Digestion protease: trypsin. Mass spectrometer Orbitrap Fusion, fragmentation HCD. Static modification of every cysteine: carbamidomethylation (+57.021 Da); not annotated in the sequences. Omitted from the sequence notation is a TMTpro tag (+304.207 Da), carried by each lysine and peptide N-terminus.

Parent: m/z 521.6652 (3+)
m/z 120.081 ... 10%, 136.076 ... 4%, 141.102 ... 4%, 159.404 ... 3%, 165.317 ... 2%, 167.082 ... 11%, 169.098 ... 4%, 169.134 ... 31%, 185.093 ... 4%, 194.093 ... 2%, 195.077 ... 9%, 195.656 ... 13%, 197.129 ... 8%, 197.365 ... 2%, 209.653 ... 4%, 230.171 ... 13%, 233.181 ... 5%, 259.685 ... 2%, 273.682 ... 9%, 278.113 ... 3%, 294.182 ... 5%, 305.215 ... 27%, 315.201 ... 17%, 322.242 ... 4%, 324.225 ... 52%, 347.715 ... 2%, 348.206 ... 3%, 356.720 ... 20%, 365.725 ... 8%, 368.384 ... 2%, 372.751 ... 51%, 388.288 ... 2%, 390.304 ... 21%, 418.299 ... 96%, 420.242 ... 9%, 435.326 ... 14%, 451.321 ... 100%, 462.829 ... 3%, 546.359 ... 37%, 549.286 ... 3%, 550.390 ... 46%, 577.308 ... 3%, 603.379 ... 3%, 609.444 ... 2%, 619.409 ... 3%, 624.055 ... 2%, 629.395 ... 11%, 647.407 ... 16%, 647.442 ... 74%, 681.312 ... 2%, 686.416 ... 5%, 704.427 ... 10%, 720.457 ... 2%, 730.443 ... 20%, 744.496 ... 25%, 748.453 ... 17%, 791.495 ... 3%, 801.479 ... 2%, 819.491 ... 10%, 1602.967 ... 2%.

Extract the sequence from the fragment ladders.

The precursor ion at m/z 521.6652 carries charge 3+, so its neutral mass is 1561.974 Da.

We read the y series from the C-terminus, starting from water plus a proton (19.018):
y1 451.321: +432.303 = K(+304.21)
y2 550.390: +99.069 = V
y3 647.442: +97.052 = P
y4 744.496: +97.054 = P
MH+ - last y ion: 818.49 = an open gap

b ions: N-terminus first, starting mass one proton (1.007):
b1 418.299: +417.292 = L/I with the terminal +304.21
b2 546.359: +128.060 = Q
b3 647.407: +101.048 = T
b4 748.453: +101.046 = T
b5 819.491: +71.038 = A

Record: peptide IQTTAPPVK, matched; mass 1561.969 Da, calculated. The ladders do not distinguish L from I.

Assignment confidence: high, 99%
Peaks accounted for: 141.10 = AP-CO internal, 169.10 = AP internal, 169.13 = PV-CO internal, 197.13 = PV internal, 294.18 = PPV internal, 305.22 = cleaved tag, 324.23 = y3++, 372.75 = y4++, 390.30 = a1+, 418.30 = b1+, 451.32 = y1+, 546.36 = b2+, 550.39 = y2+, 619.41 = a3+, 629.40 = b3-H2O+, 647.41 = b3+, 647.44 = y3+, 720.46 = a4+, 730.44 = b4-H2O+, 744.50 = y4+, 748.45 = b4+, 791.50 = a5+, 801.48 = b5-H2O+, 819.49 = b5+